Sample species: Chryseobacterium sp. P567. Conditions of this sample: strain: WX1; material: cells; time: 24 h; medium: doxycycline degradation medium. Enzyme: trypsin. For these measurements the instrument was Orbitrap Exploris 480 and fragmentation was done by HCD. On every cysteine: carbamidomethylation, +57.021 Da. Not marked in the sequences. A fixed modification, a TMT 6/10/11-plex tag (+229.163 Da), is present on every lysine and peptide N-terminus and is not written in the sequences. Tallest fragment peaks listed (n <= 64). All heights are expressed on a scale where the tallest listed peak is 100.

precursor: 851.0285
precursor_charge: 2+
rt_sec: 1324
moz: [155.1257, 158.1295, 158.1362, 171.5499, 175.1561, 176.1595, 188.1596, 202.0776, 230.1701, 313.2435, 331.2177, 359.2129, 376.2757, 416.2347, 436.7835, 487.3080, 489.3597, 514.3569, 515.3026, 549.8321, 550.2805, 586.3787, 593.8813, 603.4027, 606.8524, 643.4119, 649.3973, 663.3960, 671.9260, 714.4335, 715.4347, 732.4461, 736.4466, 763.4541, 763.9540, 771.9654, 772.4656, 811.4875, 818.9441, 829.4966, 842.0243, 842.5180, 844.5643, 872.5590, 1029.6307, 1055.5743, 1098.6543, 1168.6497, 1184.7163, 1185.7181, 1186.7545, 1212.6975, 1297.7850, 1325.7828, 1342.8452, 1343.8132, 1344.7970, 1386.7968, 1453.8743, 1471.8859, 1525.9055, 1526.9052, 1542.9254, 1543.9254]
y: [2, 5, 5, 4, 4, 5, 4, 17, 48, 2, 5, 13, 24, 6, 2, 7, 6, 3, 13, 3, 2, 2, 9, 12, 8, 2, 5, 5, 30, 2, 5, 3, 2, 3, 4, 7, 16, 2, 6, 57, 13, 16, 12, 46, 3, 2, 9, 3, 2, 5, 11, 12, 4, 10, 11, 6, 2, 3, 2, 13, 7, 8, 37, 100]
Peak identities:
y1: 376.2757
y2: 489.3597
y3: 603.4027
y4: 732.4461
y5: 829.4966
y6: 1186.7545
y6++: 593.8813
y7++: 643.4119
y8: 1342.8452
y8++: 671.9260
b1: 359.2129
b2: 416.2347
b3: 515.3026
b4: 872.5590
b4++: 436.7835
b6: 1098.6543
b6++: 549.8321
b7: 1212.6975
b7++: 606.8524
b8: 1325.7828
b8++: 663.3960
y3-NH3: 586.3787
y4-H2O: 714.4335
y5-H2O: 811.4875
a1: 331.2177
a3: 487.3080
a4: 844.5643
a8: 1297.7850
parent-H2O++: 842.0243
parent-NH3++: 842.5180
int(GVK): 514.3569
intact tag: 230.1701
Candidates:
  EGVKPENIK - 0.99
Monoisotopic mass: 1700.0441 Da
Share of listed intensity explained: 59%
Bonds covered: 8 of 8
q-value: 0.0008
Source protein: 6,7-dimethyl-8-ribityllumazine synthase (ribH, A0A1Z3W6J3)
Measured neutral mass: 1700.042 Da
Residues whose order the peaks leave open: none